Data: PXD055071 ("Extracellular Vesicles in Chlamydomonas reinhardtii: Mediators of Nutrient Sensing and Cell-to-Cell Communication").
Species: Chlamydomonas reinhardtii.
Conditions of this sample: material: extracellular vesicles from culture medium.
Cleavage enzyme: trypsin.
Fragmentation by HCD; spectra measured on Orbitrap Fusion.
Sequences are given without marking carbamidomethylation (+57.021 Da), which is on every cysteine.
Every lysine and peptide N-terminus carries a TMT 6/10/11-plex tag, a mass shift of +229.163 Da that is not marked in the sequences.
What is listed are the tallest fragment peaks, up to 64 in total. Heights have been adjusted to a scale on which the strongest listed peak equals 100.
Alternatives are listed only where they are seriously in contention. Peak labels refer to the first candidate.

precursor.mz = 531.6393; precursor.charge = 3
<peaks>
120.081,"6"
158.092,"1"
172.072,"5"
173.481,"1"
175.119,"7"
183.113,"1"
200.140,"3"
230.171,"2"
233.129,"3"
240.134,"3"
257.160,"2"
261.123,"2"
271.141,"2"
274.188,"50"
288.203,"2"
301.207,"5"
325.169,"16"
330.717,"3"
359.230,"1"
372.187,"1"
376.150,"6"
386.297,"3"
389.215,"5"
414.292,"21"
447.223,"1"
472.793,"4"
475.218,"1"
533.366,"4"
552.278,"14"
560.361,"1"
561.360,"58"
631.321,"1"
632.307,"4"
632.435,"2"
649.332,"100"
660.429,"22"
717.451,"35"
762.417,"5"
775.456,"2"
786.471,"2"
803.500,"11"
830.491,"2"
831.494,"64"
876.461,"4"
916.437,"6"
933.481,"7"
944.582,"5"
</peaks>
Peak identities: y1 +R (175.119), y2 +V (274.188), y3 +D (389.215), y4 +Y (552.278), y5 +P (649.332), y5(2+) (325.169), y6 +L (762.417), y7 +N (876.461), y8 +G (933.481), b1 +A (301.207), b2 +I (414.292), b3 +F (561.360), b4 +V (660.429), b5 +G (717.451), b6 +N (831.494), b7 +L (944.582), y1-NH3 (158.092), y2-NH3 (257.160), y3-NH3 (372.187), y5-H2O (631.321), y5-NH3 (632.307), a2 (386.297), a3 (533.366), a4 (632.435), a6 (803.500), internal GN (172.072), internal PY-CO (233.129), internal PY (261.123), internal VGN (271.141), internal PYD (376.150), internal PYDV (475.218), F immonium (120.081), tag ion (230.171)
Rank 1: AIFVGNLPYDVR (confidence 99%)
Calculated mass: 1591.8925 Da; Bonds covered: 11 of 11; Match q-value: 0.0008; From protein: RRM domain-containing protein (CHLRE_06g278239v5, A8J8W6); Location: 36-47; Precursor neutral mass: 1591.896 Da; Residues whose order the peaks leave open: none